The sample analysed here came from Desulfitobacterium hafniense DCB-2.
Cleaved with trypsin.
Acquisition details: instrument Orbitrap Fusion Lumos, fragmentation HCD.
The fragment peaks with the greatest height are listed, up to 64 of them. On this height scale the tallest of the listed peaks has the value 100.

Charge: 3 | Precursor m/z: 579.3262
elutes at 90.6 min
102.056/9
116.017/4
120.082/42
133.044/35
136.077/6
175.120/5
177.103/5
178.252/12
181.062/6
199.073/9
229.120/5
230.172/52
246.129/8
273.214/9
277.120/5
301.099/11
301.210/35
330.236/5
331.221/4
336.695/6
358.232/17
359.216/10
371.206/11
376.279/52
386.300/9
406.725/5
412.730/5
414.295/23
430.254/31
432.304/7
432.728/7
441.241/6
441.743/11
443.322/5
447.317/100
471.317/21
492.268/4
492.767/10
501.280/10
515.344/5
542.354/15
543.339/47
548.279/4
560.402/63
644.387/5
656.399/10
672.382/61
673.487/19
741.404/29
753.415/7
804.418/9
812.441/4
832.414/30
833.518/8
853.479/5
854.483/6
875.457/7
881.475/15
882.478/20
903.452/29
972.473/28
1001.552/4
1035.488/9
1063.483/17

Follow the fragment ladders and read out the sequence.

The precursor's neutral mass is 1734.957 Da, given m/z 579.3262 and charge 3+.

y series, read from the C-terminus, beginning at water plus a proton (19.018):
y1 376.279: +357.261 = K(+229.16)
y2 447.317: +71.038 = A
y3 560.402: +113.085 = L/I
y4 673.487: +113.085 = L/I
y5 833.518: +160.031 = C(+57.02)
MH+ - last y ion: 902.45 = a gap (residues unknown)

From the N-terminus, the b series, with one proton (1.007) as its origin:
b1 359.216: +358.209 = E with the terminal +229.16
b2 430.254: +71.038 = A
b3 543.339: +113.085 = L/I
b4 672.382: +129.043 = E
b5 832.414: +160.032 = C(+57.02)
b6 903.452: +71.038 = A
b7 1063.483: +160.031 = C(+57.02)

The peptide assignment is (+229.16)-EAIEC(+57.02)AC(+57.02)LLAK(+229.16), for which the calculated mass is 1734.941 Da. Note that the steps do not separate L from I.

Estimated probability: 99%
Marked peaks: 102.056 (immonium E), 133.044 (immonium C(cam)), 230.172 (intact tag), 331.221 (a1), 359.216 (b1), 376.279 (y1), 430.254 (b2), 447.317 (y2), 515.344 (a3), 543.339 (b3), 560.402 (y3), 644.387 (a4), 672.382 (b4), 673.487 (y4), 804.418 (a5), 832.414 (b5), 833.518 (y5), 875.457 (a6), 903.452 (b6), 1035.488 (a7), 1063.483 (b7)